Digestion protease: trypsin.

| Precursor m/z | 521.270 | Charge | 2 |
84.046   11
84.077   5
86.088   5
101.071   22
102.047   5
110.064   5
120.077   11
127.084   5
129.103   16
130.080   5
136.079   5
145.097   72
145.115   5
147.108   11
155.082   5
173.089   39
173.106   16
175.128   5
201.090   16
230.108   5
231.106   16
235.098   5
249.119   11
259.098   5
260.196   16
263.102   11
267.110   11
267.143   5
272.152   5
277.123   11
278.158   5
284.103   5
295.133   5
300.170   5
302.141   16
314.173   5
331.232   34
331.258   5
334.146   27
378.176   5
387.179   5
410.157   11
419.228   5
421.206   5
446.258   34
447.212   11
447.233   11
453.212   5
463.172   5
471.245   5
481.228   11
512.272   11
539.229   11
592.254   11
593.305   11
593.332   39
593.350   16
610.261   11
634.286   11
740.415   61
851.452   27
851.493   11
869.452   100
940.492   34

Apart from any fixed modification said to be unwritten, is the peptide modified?
Modifications to report: none.

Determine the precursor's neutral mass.
Using (m/z − 1.00728) × 2, the mass is 1040.525 Da.

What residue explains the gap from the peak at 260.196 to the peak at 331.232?
With a residue mass of 71.037, alanine (A) matches the gap of 71.036.

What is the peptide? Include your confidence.
TAEFFDALK (99%)

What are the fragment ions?
y1-H2O = 129.103; a2 = 145.097; b2-H2O = 155.082; b2 = 173.089; y2 = 260.196; y3 = 331.232; y4 = 446.258; y5 = 593.332; y7 = 869.452; y8 = 940.492

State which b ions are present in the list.
b2.